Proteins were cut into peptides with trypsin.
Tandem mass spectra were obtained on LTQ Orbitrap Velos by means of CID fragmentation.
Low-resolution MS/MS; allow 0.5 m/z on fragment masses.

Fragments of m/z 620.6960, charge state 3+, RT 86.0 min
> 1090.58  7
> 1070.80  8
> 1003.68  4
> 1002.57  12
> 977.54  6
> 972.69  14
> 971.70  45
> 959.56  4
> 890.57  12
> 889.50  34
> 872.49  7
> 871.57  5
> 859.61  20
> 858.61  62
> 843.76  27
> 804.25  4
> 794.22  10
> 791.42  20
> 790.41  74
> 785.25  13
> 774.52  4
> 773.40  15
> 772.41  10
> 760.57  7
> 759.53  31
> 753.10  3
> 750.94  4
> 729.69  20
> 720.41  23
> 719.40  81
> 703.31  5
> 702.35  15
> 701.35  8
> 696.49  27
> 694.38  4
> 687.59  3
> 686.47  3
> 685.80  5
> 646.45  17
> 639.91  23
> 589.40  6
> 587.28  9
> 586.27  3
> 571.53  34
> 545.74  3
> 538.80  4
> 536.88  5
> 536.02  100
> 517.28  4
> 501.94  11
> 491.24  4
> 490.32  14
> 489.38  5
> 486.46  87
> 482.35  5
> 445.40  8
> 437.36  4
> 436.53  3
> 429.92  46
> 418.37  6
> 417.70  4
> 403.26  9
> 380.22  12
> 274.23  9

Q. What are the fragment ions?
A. {"274.23": "y2", "403.26": "y3", "490.32": "y4", "719.40": "y6", "790.41": "y7", "889.50": "y8", "445.40": "y8 2+", "1002.57": "y9", "501.94": "y9 2+", "418.37": "b1", "517.28": "b2", "646.45": "b3", "759.53": "b4", "858.61": "b5", "429.92": "b5 2+", "971.70": "b6", "486.46": "b6 2+", "1070.80": "b7", "536.02": "b7 2+", "571.53": "b8 2+", "729.69": "b11 2+", "794.22": "b12 2+", "843.76": "b13 2+", "586.27": "y5-H2O", "587.28": "y5-NH3", "701.35": "y6-H2O", "702.35": "y6-NH3", "772.41": "y7-H2O", "773.40": "y7-NH3", "872.49": "y8-NH3", "785.25": "b12-H2O 2+", "489.38": "a2", "491.24": "y4 isotope", "703.31": "y6-NH3 isotope", "720.41": "y6 isotope", "760.57": "b4 isotope", "774.52": "y7-NH3 isotope", "791.42": "y7 isotope", "859.61": "b5 isotope", "890.57": "y8 isotope", "972.69": "b6 isotope", "1003.68": "y9 isotope"}

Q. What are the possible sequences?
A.
* [iTRAQ8plex]-IVELVIVADNSEVR	99%

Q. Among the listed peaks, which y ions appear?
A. y2, y3, y4, y6, y7, y8 and y9.

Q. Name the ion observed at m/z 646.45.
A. m/z 646.45 is b3: the first 3 residues (IVE), charge 1+.

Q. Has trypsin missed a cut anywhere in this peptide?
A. No missed sites.

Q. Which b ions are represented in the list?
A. b1, b2, b3, b4, b5, b6, b7, b8, b11, b12 and b13.